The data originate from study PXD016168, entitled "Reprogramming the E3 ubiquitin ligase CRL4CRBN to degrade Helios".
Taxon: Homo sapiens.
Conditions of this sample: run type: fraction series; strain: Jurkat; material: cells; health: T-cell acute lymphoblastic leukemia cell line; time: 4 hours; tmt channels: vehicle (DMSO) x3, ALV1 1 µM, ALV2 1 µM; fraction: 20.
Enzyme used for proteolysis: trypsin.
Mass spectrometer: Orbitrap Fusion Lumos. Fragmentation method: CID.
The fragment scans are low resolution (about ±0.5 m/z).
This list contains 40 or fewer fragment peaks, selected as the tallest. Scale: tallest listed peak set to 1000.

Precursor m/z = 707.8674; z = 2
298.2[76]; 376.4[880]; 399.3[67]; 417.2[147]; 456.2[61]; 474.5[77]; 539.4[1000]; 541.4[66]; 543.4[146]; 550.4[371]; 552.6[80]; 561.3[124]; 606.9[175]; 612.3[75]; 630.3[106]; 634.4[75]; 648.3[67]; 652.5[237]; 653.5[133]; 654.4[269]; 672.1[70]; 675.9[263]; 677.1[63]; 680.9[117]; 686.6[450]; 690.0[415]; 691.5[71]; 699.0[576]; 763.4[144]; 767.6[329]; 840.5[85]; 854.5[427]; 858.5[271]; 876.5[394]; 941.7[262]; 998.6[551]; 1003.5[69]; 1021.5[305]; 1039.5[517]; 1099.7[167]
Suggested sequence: DSLTGSSDLYK(tmt) [99%]
Formula: C58[13C]4H100N13[15N]O23
Theoretical neutral mass: 1413.7190 Da
Cleavages seen: 9 of 10
From protein: Pumilio homolog 1 (PUM1, Q14671)
Position in protein: 708-718
Observed mass: 1413.720 Da
Fragment matches:
298.2[76] (b3-H2O); 376.4[880] (y1); 399.3[67] (b4-H2O); 417.2[147] (b4); 456.2[61] (b5-H2O); 474.5[77] (b5); 539.4[1000] (y2); 541.4[66] (y8-H2O++); 543.4[146] (b6-H2O); 550.4[371] (y8++); 552.6[80] (n/a); 561.3[124] (b6); 606.9[175] (y9++); 612.3[75] (n/a); 630.3[106] (b7-H2O); 634.4[75] (y3-H2O); 648.3[67] (b7); 652.5[237] (y3); 653.5[133] (y3 iso1); 654.4[269] (n/a); 672.1[70] (n/a); 675.9[263] (n/a); 677.1[63] (n/a); 680.9[117] (n/a); 686.6[450] (n/a); 690.0[415] (n/a); 691.5[71] (n/a); 699.0[576] (precursor-H2O++); 763.4[144] (b8); 767.6[329] (y4); 840.5[85] (n/a); 854.5[427] (y5); 858.5[271] (b9-H2O); 876.5[394] (b9); 941.7[262] (y6); 998.6[551] (y7); 1003.5[69] (n/a); 1021.5[305] (b10-H2O); 1039.5[517] (b10); 1099.7[167] (y8)